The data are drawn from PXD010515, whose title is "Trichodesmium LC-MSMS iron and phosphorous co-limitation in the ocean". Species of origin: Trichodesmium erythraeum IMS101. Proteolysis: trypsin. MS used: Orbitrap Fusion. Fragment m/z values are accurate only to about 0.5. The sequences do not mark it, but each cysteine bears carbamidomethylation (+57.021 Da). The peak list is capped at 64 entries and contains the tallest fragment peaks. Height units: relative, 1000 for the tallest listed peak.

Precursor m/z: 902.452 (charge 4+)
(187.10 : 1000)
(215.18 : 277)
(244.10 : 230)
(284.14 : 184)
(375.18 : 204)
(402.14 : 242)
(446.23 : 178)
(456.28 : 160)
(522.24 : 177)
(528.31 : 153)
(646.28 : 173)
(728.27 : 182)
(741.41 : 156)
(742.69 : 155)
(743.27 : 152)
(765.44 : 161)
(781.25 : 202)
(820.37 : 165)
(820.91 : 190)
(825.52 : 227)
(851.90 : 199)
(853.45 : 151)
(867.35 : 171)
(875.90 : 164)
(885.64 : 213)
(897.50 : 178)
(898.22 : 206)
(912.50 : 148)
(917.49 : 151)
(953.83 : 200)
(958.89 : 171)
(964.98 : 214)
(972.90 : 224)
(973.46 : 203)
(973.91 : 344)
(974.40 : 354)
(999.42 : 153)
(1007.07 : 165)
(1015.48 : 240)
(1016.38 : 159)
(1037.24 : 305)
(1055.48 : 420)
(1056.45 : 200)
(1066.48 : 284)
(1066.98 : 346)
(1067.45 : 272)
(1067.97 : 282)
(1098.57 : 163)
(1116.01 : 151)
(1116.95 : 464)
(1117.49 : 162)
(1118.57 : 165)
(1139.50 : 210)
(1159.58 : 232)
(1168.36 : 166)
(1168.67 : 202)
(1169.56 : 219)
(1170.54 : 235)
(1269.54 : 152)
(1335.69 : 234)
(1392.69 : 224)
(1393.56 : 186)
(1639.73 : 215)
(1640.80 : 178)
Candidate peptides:
#1 TISADQVNQIAWNHHHDPFQVLGSHQIELSGK	90%
Modified residues: none | Formula: C159H240N48O49 | Monoisotopic mass: 3605.7764 Da | Bond coverage: 11 of 31 | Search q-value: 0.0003 | Protein: 1,4-alpha-glucan branching enzyme GlgB (glgB, Q114I1) | Location: 2-33 | Protein's organism: Trichodesmium erythraeum | Neutral mass: 3605.779 Da | Residues the ladder does not order: S3-V7, N8-I10, A11-H14, H15-D17, P18-Q20, G23-S24, H25-Q26, I27-K32
Annotation: 646.28: y6 | 456.28: y8^2+ | 1055.48: y10 | 528.31: y10^2+ | 1168.67: y11 | 1639.73: y15 | 820.37: y15^2+ | 1015.48: y18^2+ | 1269.54: y22^2+ | 964.98: y25^3+ | 1169.56: y31^3+ | 215.18: b2 | 1170.54: b20^2+ | 284.14: b3-H2O | 187.10: a2 | 898.22: p-H2O^4+ | 1056.45: y10 M+1 | 1640.80: y15 M+1